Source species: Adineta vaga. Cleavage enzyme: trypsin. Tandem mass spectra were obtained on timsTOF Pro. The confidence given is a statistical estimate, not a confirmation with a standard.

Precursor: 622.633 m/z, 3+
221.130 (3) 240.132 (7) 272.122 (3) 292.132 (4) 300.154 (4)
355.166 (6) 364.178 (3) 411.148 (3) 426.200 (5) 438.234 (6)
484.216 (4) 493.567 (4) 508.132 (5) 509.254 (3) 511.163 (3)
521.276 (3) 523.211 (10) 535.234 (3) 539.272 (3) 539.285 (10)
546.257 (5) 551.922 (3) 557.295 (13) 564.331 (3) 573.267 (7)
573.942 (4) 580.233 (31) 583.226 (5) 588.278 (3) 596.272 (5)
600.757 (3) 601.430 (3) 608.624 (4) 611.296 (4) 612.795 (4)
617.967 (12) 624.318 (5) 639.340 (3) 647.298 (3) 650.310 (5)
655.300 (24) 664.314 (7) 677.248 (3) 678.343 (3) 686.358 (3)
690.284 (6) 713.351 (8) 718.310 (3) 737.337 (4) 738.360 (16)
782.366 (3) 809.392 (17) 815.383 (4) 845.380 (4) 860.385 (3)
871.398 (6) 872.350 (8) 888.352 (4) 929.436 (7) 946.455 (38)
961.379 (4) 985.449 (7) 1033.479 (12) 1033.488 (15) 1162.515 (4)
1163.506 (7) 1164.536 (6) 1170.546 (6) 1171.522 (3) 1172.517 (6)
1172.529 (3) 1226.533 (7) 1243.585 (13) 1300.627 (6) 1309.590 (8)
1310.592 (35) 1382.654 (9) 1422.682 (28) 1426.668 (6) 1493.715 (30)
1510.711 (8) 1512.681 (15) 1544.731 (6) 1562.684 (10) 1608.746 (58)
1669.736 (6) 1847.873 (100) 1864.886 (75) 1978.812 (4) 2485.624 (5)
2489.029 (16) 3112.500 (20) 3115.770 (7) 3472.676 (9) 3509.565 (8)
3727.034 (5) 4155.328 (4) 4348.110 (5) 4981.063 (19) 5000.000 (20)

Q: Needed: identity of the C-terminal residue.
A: Lysine, i.e. K.

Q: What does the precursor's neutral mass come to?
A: That works out to 1864.877 Da: (m/z − 1.00728) × 3.

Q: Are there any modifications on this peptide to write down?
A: No, there is none to report.

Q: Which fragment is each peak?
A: 1608.746 y13, 946.455 y7, 1493.715 y12, 1422.682 y11, 655.300 y10++, 809.392 y6, 738.360 y5, 1033.488 y8, 557.295 b5, 539.285 b5-H2O, 1309.590 y10, 929.436 y7-NH3, 240.132 b2-H2O, 438.234 y3, 355.166 b3-H2O, 624.318 y4, 426.200 b4-H2O, 815.383 b7-H2O, 300.154 int(DAL), 1162.515 y9, 612.795 b11-H2O++, 686.358 b6-H2O, 860.385 b14++

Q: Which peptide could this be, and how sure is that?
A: EKDALFESHANWYQK
Chance of being right: 99%

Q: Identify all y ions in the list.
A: y3, y4, y5, y6, y7, y8, y9, y10, y11, y12 and y13.

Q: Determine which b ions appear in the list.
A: b5 and b14.

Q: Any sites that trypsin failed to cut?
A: missed=1; after K2.

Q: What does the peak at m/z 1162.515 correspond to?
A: The signal at m/z 1162.515 is annotated y9: the last 9 residues (ESHANWYQK), charge 1+.